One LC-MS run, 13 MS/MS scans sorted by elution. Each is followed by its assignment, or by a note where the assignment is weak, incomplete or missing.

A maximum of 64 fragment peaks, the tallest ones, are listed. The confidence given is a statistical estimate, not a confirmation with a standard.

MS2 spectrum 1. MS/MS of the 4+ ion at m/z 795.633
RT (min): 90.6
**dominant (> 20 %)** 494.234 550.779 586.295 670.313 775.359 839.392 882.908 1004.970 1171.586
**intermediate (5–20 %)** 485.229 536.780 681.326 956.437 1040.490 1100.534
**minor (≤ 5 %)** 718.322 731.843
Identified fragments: y14++ = 681.326, y15++ +T = 731.843, y16++ +S = 775.359, y18++ +GA = 839.392, y19++ +S = 882.908, y20++ +F = 956.437, y21++ +P = 1004.970, y21+++ = 670.313, y22++ +A = 1040.490, b6 = 718.322, b9++ +PTA = 494.234, b10 +I = 1100.534, b10++ = 550.779, b11 +A = 1171.586, b11++ = 586.295, b9-H2O++ = 485.229
Likeliest peptide: VETHNHPTAIAPFSGASTGSGGEIRDEGATGR
Conf.: strong, 90%
Modifications: none | Bond coverage: 10 of 31 | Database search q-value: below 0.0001 | Protein match: Phosphoribosylformylglycinamidine synthase (purL, Q88P16) | Protein positions: 291-322

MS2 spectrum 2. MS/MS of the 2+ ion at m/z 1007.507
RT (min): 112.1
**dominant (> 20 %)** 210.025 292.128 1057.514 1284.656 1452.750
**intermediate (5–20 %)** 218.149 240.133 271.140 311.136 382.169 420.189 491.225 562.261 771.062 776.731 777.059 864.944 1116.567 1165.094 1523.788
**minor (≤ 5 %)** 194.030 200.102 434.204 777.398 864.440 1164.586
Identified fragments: y2 +AK = 218.149, y11 = 1116.567, y13 +PA = 1284.656, y15 +PA = 1452.750, y16 +A = 1523.788, b2 +YQ = 292.128, b3 +Q = 420.189, b4 +A = 491.225, b5 +A = 562.261, int. QA = 200.102, int. AAP = 240.133, int. QAA = 271.140
Likeliest peptide: YQQAAPAPAPASMVAVQDAK
Conf.: strong, 90%
Modifications: none | Bond coverage: 7 of 19 | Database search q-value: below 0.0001 | Protein match: OmpA family protein (PP_1128, Q88NS6) | Protein positions: 264-283

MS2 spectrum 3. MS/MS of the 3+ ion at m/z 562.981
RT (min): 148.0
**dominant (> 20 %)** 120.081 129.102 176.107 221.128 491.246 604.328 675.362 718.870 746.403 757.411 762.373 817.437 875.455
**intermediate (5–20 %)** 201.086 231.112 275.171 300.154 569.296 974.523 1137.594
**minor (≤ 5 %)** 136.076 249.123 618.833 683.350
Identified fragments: y3 +GAK = 275.171, y5 +TD = 491.246, y6 +I = 604.328, y7 +A = 675.362, y8 +A = 746.403, y9 +A = 817.437, b7 = 757.411, y1-H2O = 129.102
Likeliest peptide: LKEGDTLIAAAITDGAK
Conf.: strong, 90%
Modifications: none | Bond coverage: 7 of 16 | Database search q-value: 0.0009 | Protein match: DNA gyrase subunit A (gyrA, Q88M08) | Protein positions: 720-736

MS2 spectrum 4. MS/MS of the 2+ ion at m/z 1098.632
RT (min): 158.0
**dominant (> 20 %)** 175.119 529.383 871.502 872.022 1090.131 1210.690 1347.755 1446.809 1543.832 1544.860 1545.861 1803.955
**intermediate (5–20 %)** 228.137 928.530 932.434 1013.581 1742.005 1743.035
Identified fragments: y1 +R = 175.119, y4 +LLK = 529.383, y12 = 1210.690, y13 +H = 1347.755, y14 +V = 1446.809, y17 +PVV = 1742.005, y17++ = 871.502, y18++ +N = 928.530, y20++ +GI = 1013.581, b3 +AVG = 228.137, precursor-NH3++ = 1090.131
Likeliest peptide: AVGINPVVVHGGGPQIGDLLKR
Conf.: strong, 90%
Modifications: none | Bond coverage: 9 of 21 | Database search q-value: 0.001 | Protein match: Acetylglutamate kinase (argB, P59300) | Protein positions: 57-78

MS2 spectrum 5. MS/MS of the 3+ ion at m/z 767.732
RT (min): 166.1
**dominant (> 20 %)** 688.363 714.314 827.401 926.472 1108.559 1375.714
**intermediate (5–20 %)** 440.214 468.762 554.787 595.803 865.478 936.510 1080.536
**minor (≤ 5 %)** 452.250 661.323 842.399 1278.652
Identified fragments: y4 = 452.250, y8 = 865.478, y9 +A = 936.510, y9++ = 468.762, y11 +GD = 1108.559, y11++ = 554.787, y13 +GL = 1278.652, y14 +P = 1375.714, y14++ = 688.363, b6 = 714.314, b7 +I = 827.401, b8 +V = 926.472, b10 +PG = 1080.536, int. PGLGD = 440.214
Likeliest peptide: LNEHGYIVPGLGDAGDKIFGTK
Conf.: strong, 90%
Modifications: none | Bond coverage: 9 of 21 | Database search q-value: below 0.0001 | Protein match: Uracil phosphoribosyltransferase (upp, Q88PV2) | Protein positions: 187-208

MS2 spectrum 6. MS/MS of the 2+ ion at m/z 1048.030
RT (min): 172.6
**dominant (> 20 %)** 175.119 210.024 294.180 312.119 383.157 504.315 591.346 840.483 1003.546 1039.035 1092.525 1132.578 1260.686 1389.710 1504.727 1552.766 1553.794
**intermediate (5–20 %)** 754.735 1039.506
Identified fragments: y2 +FK = 294.180, y4 +PL = 504.315, y5 +S = 591.346, y9 = 1003.546, y10 +E = 1132.578, y11 +K = 1260.686, y13 +YE = 1552.766, b10 = 1092.525, b13 +PLS = 1389.710, b14 +D = 1504.727, precursor-H2O++ = 1039.035, precursor-NH3++ = 1039.506
Likeliest peptide: GTGLDVYEKEPLSDSPLFK
Conf.: strong, 90%
Modifications: none | Bond coverage: 8 of 18 | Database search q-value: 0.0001 | Protein match: 2-ketoaldonate reductase / hydroxypyruvate/glyoxylate reductase (ghrB, Q88NF1) | Protein positions: 257-275

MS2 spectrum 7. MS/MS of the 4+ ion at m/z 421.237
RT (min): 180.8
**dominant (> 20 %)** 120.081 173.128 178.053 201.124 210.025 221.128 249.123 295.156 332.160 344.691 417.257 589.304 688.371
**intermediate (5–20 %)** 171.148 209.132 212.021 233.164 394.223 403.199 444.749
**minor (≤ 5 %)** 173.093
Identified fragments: y4 = 417.257, y4++ = 209.132, y6 +GD = 589.304, y6++ = 295.156, y7 +V = 688.371, y7++ = 344.691, y8++ +V = 394.223, y9++ +T = 444.749, a2 = 233.164, int. TA = 173.093, int. TV-CO = 173.128, int. TV = 201.124, int. FT-CO = 221.128, int. FT = 249.123, Imm-F = 120.081
Likeliest peptide: IFTFTALTVVGDGKGR
Conf.: strong, 90%
Modifications: none | Bond coverage: 5 of 15 | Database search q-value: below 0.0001 | Protein match: Small ribosomal subunit protein uS5 (rpsE, Q88QL8) | Protein positions: 31-46

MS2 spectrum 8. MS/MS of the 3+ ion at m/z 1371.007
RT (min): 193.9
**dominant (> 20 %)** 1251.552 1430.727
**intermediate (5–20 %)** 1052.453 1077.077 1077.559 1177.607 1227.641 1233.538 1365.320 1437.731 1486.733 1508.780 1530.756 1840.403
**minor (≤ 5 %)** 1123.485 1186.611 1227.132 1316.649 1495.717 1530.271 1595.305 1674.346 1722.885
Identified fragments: y13 = 1437.731, y14 +A = 1508.780, y16 +TL = 1722.885, y20++ = 1077.077, y22++ +NS = 1177.607, y23++ +V = 1227.132, y26++ +PFY = 1430.727, y28++ +AQ = 1530.271, y38+++ = 1316.649, b11 = 1052.453, b12 +A = 1123.485, b13 +Q = 1251.552, b13-H2O = 1233.538, precursor-NH3+++ = 1365.320, y23++ 13C = 1227.641
Likeliest peptide: YPTAGSSTSAEAQPFYVNSPYGITLAHNGNLTNVEQLAK
Conf.: weak, 60%

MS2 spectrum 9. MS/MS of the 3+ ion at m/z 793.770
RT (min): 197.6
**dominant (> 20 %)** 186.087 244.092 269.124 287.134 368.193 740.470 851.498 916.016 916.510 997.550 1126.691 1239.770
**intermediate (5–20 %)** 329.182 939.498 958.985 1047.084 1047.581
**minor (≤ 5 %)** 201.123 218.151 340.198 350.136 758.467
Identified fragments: y2 +AK = 218.151, y11 = 1126.691, y12 +L = 1239.770, y14++ +YL = 758.467, y16++ +GE = 851.498, y17++ +E = 916.016, y18++ +Y = 997.550, y19++ +V = 1047.084, b2 +AN = 186.087, b3 +T = 287.134, y2-NH3 = 201.123, b3-H2O = 269.124, b4-H2O = 368.193, int. YEG = 350.136, y17++ 13C = 916.510, y19++ 13C = 1047.581
Likeliest peptide: ANTVYEGEYLLGTSIARPLIAK
Conf.: strong, 90%
Modifications: none | Bond coverage: 9 of 21 | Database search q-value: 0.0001 | Protein match: Argininosuccinate synthase (argG, P59604) | Protein positions: 80-101

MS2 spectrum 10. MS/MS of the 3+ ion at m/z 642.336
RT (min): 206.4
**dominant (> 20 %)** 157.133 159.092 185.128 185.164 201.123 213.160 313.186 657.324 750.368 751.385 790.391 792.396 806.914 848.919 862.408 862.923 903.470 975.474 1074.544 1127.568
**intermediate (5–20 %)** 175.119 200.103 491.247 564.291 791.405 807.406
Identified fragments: y5 = 491.247, y8 +AEV = 790.391, y9 +I = 903.470, y11 +SH = 1127.568, y11++ = 564.291, y12++ +W = 657.324, y13++ +W = 750.368, y14++ +L = 806.914, b2 +LA = 185.128, b3 +Q = 313.186, a2 = 157.133, int. AQ = 200.103, Imm-W = 159.092
Likeliest peptide: LAQLWWSHIAEVASGEK
Conf.: very strong, 99%
Modifications: none | Bond coverage: 8 of 16 | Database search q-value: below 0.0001 | Protein match: Sugar ABC transporter, periplasmic sugar-binding protein (PP_2264, Q88KM6) | Protein positions: 486-502

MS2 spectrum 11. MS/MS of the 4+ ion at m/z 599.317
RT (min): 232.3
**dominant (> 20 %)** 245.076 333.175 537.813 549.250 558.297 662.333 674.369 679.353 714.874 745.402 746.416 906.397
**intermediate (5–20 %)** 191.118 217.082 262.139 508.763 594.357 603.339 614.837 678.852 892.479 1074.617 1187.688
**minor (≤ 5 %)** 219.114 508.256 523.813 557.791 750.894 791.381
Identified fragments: y2 +DK = 262.139, y3 +A = 333.175, y5 +SE = 549.250, y6 +L = 662.333, y7 +E = 791.381, y8 +D = 906.397, b9 = 1074.617, b9++ = 537.813, b10 +I = 1187.688, b10++ = 594.357, int. SE = 217.082, int. DE = 245.076
Likeliest peptide: YKELKDIIAILGMDELSEADK
Conf.: strong, 90%
Modifications: none | Bond coverage: 8 of 20 | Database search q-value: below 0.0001 | Protein match: ATP synthase subunit beta (atpD, Q88BX4) | Protein positions: 366-386

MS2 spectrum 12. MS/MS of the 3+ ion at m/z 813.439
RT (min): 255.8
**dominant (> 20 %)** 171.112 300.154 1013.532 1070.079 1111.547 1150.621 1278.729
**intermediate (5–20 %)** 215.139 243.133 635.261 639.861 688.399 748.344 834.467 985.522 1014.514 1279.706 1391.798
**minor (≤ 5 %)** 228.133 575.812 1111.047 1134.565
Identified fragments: y6 = 688.399, y10 = 1150.621, y10++ = 575.812, y11++ +K = 639.861, y12 +I = 1391.798, y18++ = 1013.532, y19++ +L = 1070.079, b2 +GL = 171.112, b3 +E = 300.154, int. LE-CO = 215.139, int. LE = 243.133
Likeliest peptide: GLELGADDYLIKPFAFSELLAR
Conf.: strong, 90%
Modifications: none | Bond coverage: 7 of 21 | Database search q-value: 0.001 | Protein match: Transcriptional activator protein (copR-II, Q88C00) | Protein positions: 90-111

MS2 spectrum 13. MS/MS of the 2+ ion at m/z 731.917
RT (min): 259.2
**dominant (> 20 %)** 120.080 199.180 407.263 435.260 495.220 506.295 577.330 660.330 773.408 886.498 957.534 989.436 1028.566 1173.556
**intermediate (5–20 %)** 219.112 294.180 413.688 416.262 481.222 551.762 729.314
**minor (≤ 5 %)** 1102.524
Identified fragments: y4 = 416.262, y6 +ED = 660.330, y7 +L = 773.408, y8 +L = 886.498, y9 +A = 957.534, y10 +A = 1028.566, b4 = 435.260, b5 +A = 506.295, b6 +A = 577.330, a3 = 294.180, a4 = 407.263
Likeliest peptide: (pyro)-QPLIAALLEDGLAR
Conf.: strong, 90%
Modifications: cyclisation to pyroglutamate on the N-terminus | Bond coverage: 6 of 13 | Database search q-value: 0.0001 | Protein match: Ribosomal RNA small subunit methyltransferase J (rsmJ, Q88MQ7) | Protein positions: 125-138

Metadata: The sample originates from Pseudomonas putida KT2440. Recorded for this sample: strain: PaW85 (KT2440 isogenic); material: whole cells; genotype: rluA deletion; medium: M9 glucose + casamino acids; time: mid-log phase. Digestion of the proteins employed trypsin. Instrument | LTQ Orbitrap XL.